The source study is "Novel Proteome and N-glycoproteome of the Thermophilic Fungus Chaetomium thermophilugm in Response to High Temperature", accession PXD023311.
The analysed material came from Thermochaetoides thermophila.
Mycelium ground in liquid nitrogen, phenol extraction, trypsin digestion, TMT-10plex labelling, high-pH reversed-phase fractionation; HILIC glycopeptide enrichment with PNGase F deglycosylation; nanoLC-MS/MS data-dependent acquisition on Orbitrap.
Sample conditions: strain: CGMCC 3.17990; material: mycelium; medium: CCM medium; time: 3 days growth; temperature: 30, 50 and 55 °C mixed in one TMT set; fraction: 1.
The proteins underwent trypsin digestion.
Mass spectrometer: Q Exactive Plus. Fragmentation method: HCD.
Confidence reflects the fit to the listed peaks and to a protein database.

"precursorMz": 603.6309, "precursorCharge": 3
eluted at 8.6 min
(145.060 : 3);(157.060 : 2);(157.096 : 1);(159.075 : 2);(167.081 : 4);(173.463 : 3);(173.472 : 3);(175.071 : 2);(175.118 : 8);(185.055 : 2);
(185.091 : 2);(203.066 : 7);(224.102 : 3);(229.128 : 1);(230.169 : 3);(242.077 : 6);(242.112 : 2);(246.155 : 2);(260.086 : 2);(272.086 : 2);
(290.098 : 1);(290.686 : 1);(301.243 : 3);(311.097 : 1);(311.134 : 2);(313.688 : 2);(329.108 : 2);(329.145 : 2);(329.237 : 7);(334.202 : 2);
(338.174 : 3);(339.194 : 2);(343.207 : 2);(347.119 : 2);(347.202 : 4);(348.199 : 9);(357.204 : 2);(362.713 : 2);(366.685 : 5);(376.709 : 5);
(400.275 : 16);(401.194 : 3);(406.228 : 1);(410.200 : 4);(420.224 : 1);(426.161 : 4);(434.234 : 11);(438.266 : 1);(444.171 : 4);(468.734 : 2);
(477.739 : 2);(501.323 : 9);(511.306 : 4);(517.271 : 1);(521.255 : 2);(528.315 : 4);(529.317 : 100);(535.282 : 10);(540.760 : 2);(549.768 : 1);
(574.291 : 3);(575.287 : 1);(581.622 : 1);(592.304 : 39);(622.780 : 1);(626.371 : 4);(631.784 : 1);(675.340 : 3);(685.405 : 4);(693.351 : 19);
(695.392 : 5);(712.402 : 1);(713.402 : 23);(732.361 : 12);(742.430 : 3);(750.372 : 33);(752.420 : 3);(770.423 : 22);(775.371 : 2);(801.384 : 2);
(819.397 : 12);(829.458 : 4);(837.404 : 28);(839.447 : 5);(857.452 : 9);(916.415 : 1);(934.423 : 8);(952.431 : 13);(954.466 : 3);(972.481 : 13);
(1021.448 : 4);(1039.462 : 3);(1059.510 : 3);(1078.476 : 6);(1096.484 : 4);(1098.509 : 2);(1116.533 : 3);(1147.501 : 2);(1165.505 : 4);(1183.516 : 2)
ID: [+229.1629]-VAEPSGSDSGTGTSTAR, 99%
Precursor mass error: -2.3 ppm | Source protein: Uncharacterized protein (CTHT_0062390, G0SE46) | Location: 18-34 | Species: Chaetomium thermophilum | Neutral mass: 1807.871 Da | Residues the ladder does not order: none
Annotated peaks: b3 529.32, y6 592.30, y8 750.37, y9 837.40, b5 713.40, b6 770.42, y7 693.35, b2 400.28, y10 952.43, b8 972.48, y9-H2O 819.40, y8-H2O 732.36, y4 434.23, y5 535.28, b7 857.45, a3 501.32, y1 175.12, y10-H2O 934.42, b1 329.24, int SD 203.07, int GSD-H2O 242.08, y12-H2O 1078.48, b7-H2O 839.45, y8-H2O²⁺ 366.69, b5-H2O 695.39, int PS-H2O 167.08, int PSGSD 444.17, y13-H2O 1165.51, y12 1096.48, b3-H2O 511.31, y3 347.20, b4 626.37, y9-H2O²⁺ 410.20, a7 829.46, y11-H2O 1021.45, a5 685.41, b9 1059.51, y6-H2O 574.29, whole tag 230.17, a1 301.24, y7-H2O²⁺ 338.17, int SG 145.06, y11 1039.46, b10 1116.53, y7-H2O 675.34, int PSG-H2O 224.10, a6 742.43, b8-H2O 954.47, y13 1183.52, int SD-CO 175.07, int PS 185.09, int GT 159.08, int SGSD 347.12, int GSD 260.09, int SD-H2O 185.06, int PSGS 329.15, int SDS-H2O 272.09, y2 246.16, int PSG 242.11, y5-H2O 517.27, y2-NH3 229.13, int PS-CO 157.10, int SDS 290.10, y14-H2O²⁺ 631.78